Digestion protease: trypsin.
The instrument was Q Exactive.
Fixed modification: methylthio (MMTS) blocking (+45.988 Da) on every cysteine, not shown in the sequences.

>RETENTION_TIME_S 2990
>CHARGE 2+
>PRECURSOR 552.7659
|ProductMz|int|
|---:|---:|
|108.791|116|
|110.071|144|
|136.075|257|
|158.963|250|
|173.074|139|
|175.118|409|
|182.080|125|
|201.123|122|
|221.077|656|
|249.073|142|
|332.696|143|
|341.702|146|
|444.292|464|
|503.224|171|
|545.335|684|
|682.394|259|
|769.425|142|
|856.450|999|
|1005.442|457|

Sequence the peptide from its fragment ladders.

The precursor's neutral mass is 1103.517 Da, given m/z 552.7659 and charge 2+.

y ladder (C-terminus first), start = water + proton (19.018):
y1 175.118: +156.100 = R
y(n) 444.292: +269.174 = a mass that would fit L/I + R
y(n) 545.335: +101.043 = T
y(n) 682.394: +137.059 = H
y(n) 769.425: +87.031 = S
y(n) 856.450: +87.025 = S
y(n) 1005.442: +148.992 = C(+45.99)
From the final y ion to the full peptide (MH+): 99.08 = V

These steps get as far as VCSSHT{269.174}R, leaving the gaps open.

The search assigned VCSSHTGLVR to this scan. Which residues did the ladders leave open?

GLV accounts for the 269.174 gap (calc. 269.174).
The peptide's calculated mass is 1103.522 Da.

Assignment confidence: 99%
Assigned peaks:
175.12	y1
444.29	y4
545.34	y5
682.39	y6
341.70	y6^2+
769.43	y7
856.45	y8
1005.44	y9
503.22	y9^2+
249.07	b2
332.70	y6-18^2+
221.08	a2
110.07	immonium H